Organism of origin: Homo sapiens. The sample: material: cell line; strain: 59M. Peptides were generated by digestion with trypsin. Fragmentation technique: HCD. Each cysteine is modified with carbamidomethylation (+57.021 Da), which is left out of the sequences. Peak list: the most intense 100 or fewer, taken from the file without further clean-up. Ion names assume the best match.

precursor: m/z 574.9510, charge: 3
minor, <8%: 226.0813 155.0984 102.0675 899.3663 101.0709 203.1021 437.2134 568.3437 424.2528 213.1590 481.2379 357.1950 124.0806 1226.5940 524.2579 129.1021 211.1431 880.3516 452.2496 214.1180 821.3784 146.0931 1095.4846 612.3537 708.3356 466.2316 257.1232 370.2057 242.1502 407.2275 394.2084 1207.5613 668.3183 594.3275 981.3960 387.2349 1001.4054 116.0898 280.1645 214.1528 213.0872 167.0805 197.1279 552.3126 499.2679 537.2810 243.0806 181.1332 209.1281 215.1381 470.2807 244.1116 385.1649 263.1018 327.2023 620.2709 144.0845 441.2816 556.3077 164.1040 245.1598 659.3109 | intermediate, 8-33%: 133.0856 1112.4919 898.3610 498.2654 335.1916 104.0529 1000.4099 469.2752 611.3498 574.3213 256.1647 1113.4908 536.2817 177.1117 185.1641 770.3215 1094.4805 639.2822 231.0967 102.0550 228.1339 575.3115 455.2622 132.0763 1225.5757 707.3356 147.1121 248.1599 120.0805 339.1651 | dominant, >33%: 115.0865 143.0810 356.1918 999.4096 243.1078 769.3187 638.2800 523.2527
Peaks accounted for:
147.1121	y(1) +K
248.1599	y(2) +T
335.1916	y(3) +S
466.2316	y(4) +M
523.2527	y(5) +G
638.2800	y(6) +D
769.3187	y(7) +M
385.1649	y(7)^2
898.3610	y(8) +E
999.4096	y(9) +T
1112.4919	y(10) +L
1225.5757	y(11) +I
143.0810	b(1) +[+43.0058]-V
256.1647	b(2) +I
370.2057	b(3) +N
498.2654	b(4) +Q
611.3498	b(5) +I
129.1021	y(1)-H2O
620.2709	y(6)-H2O
880.3516	y(8)-H2O
981.3960	y(9)-H2O
1094.4805	y(10)-H2O
1207.5613	y(11)-H2O
668.3183	y(12)-H2O^2
481.2379	b(4)-NH3
594.3275	b(5)-NH3
115.0865	a(1)
197.1279	LT-H2O internal
203.1021	TE-CO internal
213.0872	TE-H2O internal
214.1528	QI-CO internal
215.1381	LT internal
228.1339	IN internal
231.0967	TE internal
242.1502	QI internal
243.1078	NQ internal
356.1918	INQ internal
469.2752	INQI internal
101.0709	imm. Q
102.0550	imm. E
104.0529	imm. M
116.0898	a(1) 13C
144.0845	b(1) 13C
244.1116	NQ internal 13C
357.1950	INQ internal 13C
470.2807	INQI internal 13C
499.2679	b(4) 13C
524.2579	y(5) 13C
612.3537	b(5) 13C
639.2822	y(6) 13C
770.3215	y(7) 13C
899.3663	y(8) 13C
1000.4099	y(9) 13C
1001.4054	y(9) 13C2
1095.4846	y(10)-H2O 13C
1113.4908	y(10) 13C
Peptide call: [+43.0058]-VINQILTEMDGMSTK
P(correct): 99%
Could also be: none close
Modifications: carbamylation on the N-terminus | Formula: C71H123N19O26S2 | Calculated mass: 1721.8328 Da | Intensity explained: 74% | Protein match: Transitional endoplasmic reticulum ATPase (VCP, P55072) | Position in protein: 600-614